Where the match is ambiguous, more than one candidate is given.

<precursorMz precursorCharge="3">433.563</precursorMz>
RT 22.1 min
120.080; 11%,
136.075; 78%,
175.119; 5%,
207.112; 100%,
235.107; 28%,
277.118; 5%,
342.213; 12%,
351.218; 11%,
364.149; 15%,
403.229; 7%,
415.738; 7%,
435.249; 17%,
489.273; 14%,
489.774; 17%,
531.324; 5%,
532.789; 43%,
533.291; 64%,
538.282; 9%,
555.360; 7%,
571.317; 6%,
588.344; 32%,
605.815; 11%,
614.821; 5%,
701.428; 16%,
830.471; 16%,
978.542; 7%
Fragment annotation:
120.080 imm(F)
136.075 imm(Y)
175.119 y1
207.112 a2
235.107 b2
277.118 int FE
342.213 y6-18^2+
351.218 y6^2+
364.149 int SFE
403.229 y3
415.738 y7^2+
489.273 y8^2+
531.324 y4
532.789 y9^2+
571.317 y5-17
588.344 y5
701.428 y6
830.471 y7
Putative IDs:
1. AYSFELGKVER (99%)
Modified residues: none; Chemical formula: C59H91N15O18; Theoretical neutral mass: 1297.6667 Da; Matched intensity: 75%; Backbone bonds with an ion: 8 of 10

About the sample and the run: Sample details: material: biological traces on historical clothing; extract: SDS-PAGE single band, trypsin digest. Proteins were digested with trypsin. The data come from Orbitrap Astral.